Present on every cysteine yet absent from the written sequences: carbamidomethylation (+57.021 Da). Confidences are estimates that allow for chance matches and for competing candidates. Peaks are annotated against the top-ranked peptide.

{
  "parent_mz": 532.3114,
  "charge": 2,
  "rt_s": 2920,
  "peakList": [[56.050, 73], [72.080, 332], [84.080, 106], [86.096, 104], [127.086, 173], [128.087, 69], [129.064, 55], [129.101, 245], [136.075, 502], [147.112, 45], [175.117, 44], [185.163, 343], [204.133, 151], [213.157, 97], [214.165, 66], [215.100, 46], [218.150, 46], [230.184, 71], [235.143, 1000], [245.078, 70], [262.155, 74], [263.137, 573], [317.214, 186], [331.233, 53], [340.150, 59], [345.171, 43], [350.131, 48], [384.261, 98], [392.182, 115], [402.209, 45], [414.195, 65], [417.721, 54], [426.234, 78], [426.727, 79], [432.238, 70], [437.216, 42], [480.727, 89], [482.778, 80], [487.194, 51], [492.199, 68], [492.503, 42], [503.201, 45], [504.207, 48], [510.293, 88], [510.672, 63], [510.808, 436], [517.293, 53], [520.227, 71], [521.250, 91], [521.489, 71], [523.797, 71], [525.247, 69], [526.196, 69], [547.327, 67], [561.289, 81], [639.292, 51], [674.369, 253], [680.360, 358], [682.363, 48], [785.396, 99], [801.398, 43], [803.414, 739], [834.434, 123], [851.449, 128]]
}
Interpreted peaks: 147.11 -> y(1)+ +K, 218.15 -> y(2)+ +A, 331.23 -> y(3)+ +L, 517.29 -> y(5)+ +AD, 680.36 -> y(6)+ +Y, 851.45 -> y(7)+ +K[Carbamyl], 426.23 -> y(7)++, 482.78 -> y(8)++ +L, 213.16 -> b(2)+ +VL, 384.26 -> b(3)+ +K[Carbamyl], 547.33 -> b(4)+ +Y, 129.10 -> y(1)-H2O+, 834.43 -> y(7)-NH3+, 417.72 -> y(7)-NH3++, 185.16 -> a(2)+, 523.80 -> prec-NH3++, 350.13 -> internal-YAD, 72.08 -> V immonium, 84.08 -> K-NH3 immonium, 86.10 -> L/I immonium, 136.08 -> Y immonium
Interpretation: VLK[Carbamyl]YADLAK - high, 90%
Mods: carbamylation on K3
Explained intensity: 34%
Bonds covered: 7 of 8
Protein's organism: Haloferax mediterranei
Precursor neutral mass: 1062.608 Da

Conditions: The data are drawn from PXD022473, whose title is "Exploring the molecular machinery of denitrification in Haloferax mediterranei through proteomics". Source organism: Haloferax mediterranei ATCC 33500. Digested with trypsin. MS2 fragmentation method: CID.